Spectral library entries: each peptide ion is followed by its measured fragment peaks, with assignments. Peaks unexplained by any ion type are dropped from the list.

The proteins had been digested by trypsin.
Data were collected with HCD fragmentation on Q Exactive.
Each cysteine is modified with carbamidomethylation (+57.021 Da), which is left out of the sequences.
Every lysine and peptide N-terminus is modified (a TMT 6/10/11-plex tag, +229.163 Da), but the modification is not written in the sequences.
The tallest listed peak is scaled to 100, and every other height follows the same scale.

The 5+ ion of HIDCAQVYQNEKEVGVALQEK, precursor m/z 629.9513
(101.0724 24)[imm(Q)] (102.0565 8)[imm(E)] (110.0728 29)[imm(H)] (136.0772 53)[imm(Y)] (228.1364 8)[internal QV]
(230.1727 53)[tag ion] (242.1522 7)[internal LQ] (244.1598 8)[y2-H2O++] (298.1767 12)[b3++] (308.1900 16)[y3-H2O++]
(367.2329 16)[b1] (376.2794 73)[y1] (378.1930 32)[b4++] (406.1768 15)[internal YQN] (413.7118 28)[b5++]
(477.7418 100)[b6++] (480.3176 10)[b2] (487.3121 20)[y2-H2O] (505.3235 72)[y2] (527.2766 46)[b7++]
(595.3483 19)[b3] (608.8082 7)[b8++] (616.3558 36)[y3-NH3] (633.3831 43)[y3] (643.4020 8)[internal KEVG]
(730.4001 9)[internal NEKE] (746.4666 14)[y4] (826.4156 30)[b5] (954.4760 30)[b6] (1053.5438 18)[b7]
(1115.5715 9)[b15++]
Confidence in the match: very high, 99%

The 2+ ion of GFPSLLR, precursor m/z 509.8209
(112.0884 11)[imm(R-NH3)] (120.0823 23)[imm(F)] (157.0996 3)[internal PS-CO] (157.1100 7)[y1-H2O] (158.0942 16)[y1-NH3]
(167.0833 8)[internal PS-H2O] (175.1208 100)[y1] (185.0938 13)[internal PS] (227.1779 4)[internal LL] (230.1728 41)[tag ion]
(259.1989 6)[a1] (271.1792 17)[y2-NH3] (280.1682 17)[internal PSL-H2O] (287.1943 22)[b1] (288.2073 5)[y2]
(298.1797 12)[internal PSL] (332.1640 5)[internal FPS] (384.2650 10)[y3-NH3] (406.2692 40)[a2] (411.2644 7)[internal PSLL]
(434.2647 54)[b2] (531.3188 4)[b3] (568.3513 13)[y5-NH3] (585.3775 21)[y5] (590.3555 16)[a4]
(600.3413 24)[b4-H2O] (618.3505 66)[b4] (703.4412 37)[a5] (731.4359 40)[b5]
Confidence in the match: very high, 99%

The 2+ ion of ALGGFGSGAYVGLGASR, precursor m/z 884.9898
(120.0822 8)[imm(F)] (136.0770 16)[imm(Y)] (158.0940 10)[y1-NH3] (175.1209 33)[y1] (216.1005 6)[internal SGA]
(230.1725 100)[tag ion] (245.1268 10)[y2-NH3] (273.2153 19)[a1] (301.2103 45)[b1] (386.3004 11)[a2]
(414.2953 13)[b2] (471.3178 13)[b3] (528.3402 12)[b4] (876.4775 9)[b8] (947.5231 20)[b9]
(1094.5641 9)[y12] (1110.5820 10)[b10] (1298.6542 10)[y14] (1355.6855 18)[y15] (1468.7562 13)[y16]
Confidence in the match: very high, 99%

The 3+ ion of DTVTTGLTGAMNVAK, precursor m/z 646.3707
(104.0543 11)[imm(M)] (159.0779 10)[internal TG] (230.1156 6)[internal TGA] (230.1724 100)[tag ion] (246.0930 8)[internal MN]
(345.2000 6)[b1] (376.2793 72)[y1] (418.2544 18)[a2] (446.2490 54)[b2] (447.3170 91)[y2]
(517.3237 5)[a3] (545.3193 22)[b3] (546.3868 21)[y3] (660.4301 25)[y4] (747.4165 17)[b5]
(786.4263 7)[b6-H2O] (791.4730 11)[y5] (804.4372 62)[b6] (889.5281 6)[a7] (899.5110 7)[b7-H2O]
(917.5225 17)[b7] (1075.5948 5)[b9] (1146.6271 8)[b10]
Confidence in the match: very high, 99%